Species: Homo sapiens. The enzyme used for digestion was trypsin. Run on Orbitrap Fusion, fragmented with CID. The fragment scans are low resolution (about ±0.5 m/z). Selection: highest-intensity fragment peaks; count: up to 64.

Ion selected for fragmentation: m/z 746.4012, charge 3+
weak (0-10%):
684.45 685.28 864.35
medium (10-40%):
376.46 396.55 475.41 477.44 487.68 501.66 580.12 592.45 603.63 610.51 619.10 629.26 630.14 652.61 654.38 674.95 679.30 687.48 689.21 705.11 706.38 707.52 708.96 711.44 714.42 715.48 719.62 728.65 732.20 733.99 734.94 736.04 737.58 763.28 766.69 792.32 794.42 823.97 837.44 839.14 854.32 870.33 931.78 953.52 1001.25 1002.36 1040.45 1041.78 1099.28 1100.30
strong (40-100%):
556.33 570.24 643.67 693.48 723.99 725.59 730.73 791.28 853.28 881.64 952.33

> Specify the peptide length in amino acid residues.
A total of 14 residues.

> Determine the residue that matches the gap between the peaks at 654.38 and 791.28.
The interval measures 136.90 and matches histidine (H), residue mass 137.06.

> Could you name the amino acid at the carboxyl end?
Lysine [K].

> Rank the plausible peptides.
{"[TMT6plex]-FYNHPLHFVFNDTK[TMT6plex]": "firm"}

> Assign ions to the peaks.
477.44 y2+ | 570.24 b7++ | 619.10 y8++ | 643.67 b8++ | 654.38 b3+ | 706.38 y4+ | 707.52 y4+ iso1 | 723.99 y10++ | 766.69 b10++ | 791.28 b4+ | 853.28 y5+ | 854.32 y5+ iso1 | 870.33 b5-H2O+ | 931.78 b13++ | 952.33 y6+ | 953.52 y6+ iso1 | 1001.25 b6+ | 1002.36 b6+ iso1